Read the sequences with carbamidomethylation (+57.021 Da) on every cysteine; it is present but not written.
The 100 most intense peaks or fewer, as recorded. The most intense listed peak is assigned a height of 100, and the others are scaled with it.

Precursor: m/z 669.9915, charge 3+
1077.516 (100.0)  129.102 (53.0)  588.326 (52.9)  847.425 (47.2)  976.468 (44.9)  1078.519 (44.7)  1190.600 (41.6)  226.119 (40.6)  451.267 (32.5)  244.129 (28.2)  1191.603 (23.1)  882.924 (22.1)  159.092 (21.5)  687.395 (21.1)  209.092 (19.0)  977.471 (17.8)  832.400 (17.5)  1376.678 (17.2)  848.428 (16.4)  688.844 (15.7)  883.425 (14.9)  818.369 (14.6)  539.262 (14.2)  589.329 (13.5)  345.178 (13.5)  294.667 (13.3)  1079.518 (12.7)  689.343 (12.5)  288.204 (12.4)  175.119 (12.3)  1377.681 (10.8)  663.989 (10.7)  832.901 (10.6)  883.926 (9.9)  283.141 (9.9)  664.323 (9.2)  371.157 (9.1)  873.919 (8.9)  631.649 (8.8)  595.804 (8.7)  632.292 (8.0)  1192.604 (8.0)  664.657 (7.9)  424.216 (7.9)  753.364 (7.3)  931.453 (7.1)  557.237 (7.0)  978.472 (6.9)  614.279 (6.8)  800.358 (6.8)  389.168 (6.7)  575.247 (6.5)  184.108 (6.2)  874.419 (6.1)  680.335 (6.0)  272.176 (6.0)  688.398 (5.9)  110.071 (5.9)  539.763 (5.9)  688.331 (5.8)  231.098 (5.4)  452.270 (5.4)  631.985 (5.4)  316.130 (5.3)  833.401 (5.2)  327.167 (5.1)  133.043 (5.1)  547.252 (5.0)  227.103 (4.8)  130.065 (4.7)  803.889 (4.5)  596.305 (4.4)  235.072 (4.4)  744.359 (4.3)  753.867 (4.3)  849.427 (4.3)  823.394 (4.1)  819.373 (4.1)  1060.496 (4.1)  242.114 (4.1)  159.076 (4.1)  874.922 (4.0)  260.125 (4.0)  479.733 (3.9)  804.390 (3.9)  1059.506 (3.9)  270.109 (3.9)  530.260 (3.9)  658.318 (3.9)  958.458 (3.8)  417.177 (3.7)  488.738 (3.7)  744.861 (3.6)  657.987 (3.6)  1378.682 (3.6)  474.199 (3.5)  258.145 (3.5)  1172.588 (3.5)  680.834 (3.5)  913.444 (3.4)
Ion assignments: 175.119 [y1 +R], 288.204 [y2 +L], 451.267 [y3 +Y], 588.326 [y4 +H], 294.667 [y4^2], 687.395 [y5 +V], 847.425 [y6 +C], 424.216 [y6^2], 976.468 [y7 +E], 488.738 [y7^2], 1077.516 [y8 +T], 539.262 [y8^2], 1190.600 [y9 +L], 595.804 [y9^2], 1376.678 [y10 +W], 688.844 [y10^2], 753.364 [y11^2 +E], 803.889 [y12^2 +T], 832.400 [y13^2 +G], 882.924 [y14^2 +T], 631.649 [y15^3 +K], 244.129 [b2 +DK], 345.178 [b3 +T], 632.292 [b6 +GTE], 818.369 [b7 +W], 931.453 [b8 +L], 958.458 [y7-H2O], 479.733 [y7-H2O^2], 1059.506 [y8-H2O], 1060.496 [y8-NH3], 530.260 [y8-H2O^2], 1172.588 [y9-H2O], 680.335 [y10-NH3^2], 744.359 [y11-H2O^2], 823.394 [y13-H2O^2], 873.919 [y14-H2O^2], 226.119 [b2-H2O], 227.103 [b2-NH3], 327.167 [b3-H2O], 614.279 [b6-H2O], 800.358 [b7-H2O], 913.444 [b8-H2O], 663.989 [p-H2O^3], 159.076 [internal-TG], 231.098 [internal-TE], 242.114 [internal-TGT-H2O], 260.125 [internal-TGT], 316.130 [internal-EW], 389.168 [internal-TGTE], 417.177 [internal-TEW], 474.199 [internal-GTEW], 110.071 [immonium H], 133.043 [immonium C(cam)], 159.092 [immonium W], 452.270 [y3 iso1], 539.763 [y8^2 iso1], 589.329 [y4 iso1], 596.305 [y9^2 iso1], 631.985 [y15^3 iso1], 664.323 [p-H2O^3 iso1], 664.657 [p-H2O^3 iso2], 680.834 [y10-NH3^2 iso1], 688.398 [y5 iso1], 689.343 [y10^2 iso1], 744.861 [y11-H2O^2 iso1], 753.867 [y11^2 iso1], 804.390 [y12^2 iso1], 819.373 [b7 iso1], 832.901 [y13^2 iso1], 833.401 [y13^2 iso2], 848.428 [y6 iso1], 849.427 [y6 iso2], 874.419 [y14-H2O^2 iso1], 874.922 [y14-H2O^2 iso2], 883.425 [y14^2 iso1], 883.926 [y14^2 iso2], 977.471 [y7 iso1], 978.472 [y7 iso2], 1078.519 [y8 iso1], 1079.518 [y8 iso2], 1191.603 [y9 iso1], 1192.604 [y9 iso2], 1377.681 [y10 iso1], 1378.682 [y10 iso2]
Candidates: {"DKTGTEWLTECVHYLR": "near certain, 99%"}
Formula: C88H134N24O28S | Calculated mass: 2006.9520 Da | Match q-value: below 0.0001

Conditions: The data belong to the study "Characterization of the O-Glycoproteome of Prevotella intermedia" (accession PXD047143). Taxon: Prevotella intermedia ATCC 25611 = DSM 20706. Sample details: strain: ATCC 25611. For digestion, trypsin was used. Instrument: Orbitrap Fusion Lumos.